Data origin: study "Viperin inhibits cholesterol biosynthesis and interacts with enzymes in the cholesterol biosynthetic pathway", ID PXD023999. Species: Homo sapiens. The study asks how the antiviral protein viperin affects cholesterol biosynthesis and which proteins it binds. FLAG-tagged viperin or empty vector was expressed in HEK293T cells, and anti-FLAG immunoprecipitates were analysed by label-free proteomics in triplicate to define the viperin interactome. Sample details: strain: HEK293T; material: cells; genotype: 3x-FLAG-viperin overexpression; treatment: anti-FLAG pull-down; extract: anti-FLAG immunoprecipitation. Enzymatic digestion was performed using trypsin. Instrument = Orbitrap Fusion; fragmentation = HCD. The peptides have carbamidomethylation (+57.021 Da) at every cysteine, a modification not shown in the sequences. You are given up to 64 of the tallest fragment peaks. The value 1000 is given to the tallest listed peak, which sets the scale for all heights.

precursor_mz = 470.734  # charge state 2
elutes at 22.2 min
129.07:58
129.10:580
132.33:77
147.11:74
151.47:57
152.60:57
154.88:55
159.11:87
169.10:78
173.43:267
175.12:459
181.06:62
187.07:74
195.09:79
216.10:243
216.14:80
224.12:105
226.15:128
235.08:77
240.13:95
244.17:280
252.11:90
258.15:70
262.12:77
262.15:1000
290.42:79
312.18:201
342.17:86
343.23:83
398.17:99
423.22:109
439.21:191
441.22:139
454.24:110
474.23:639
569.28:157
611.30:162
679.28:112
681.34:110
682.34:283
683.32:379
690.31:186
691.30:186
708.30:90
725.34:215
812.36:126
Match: KPHSDGGSR (prob. 65%)
Neutral mass: 939.453 Da
Assigned peaks:
- 175.12: y1
- 226.15: b2
- 262.15: y2
- 398.17: y8-NH3(2+)
- 812.36: y8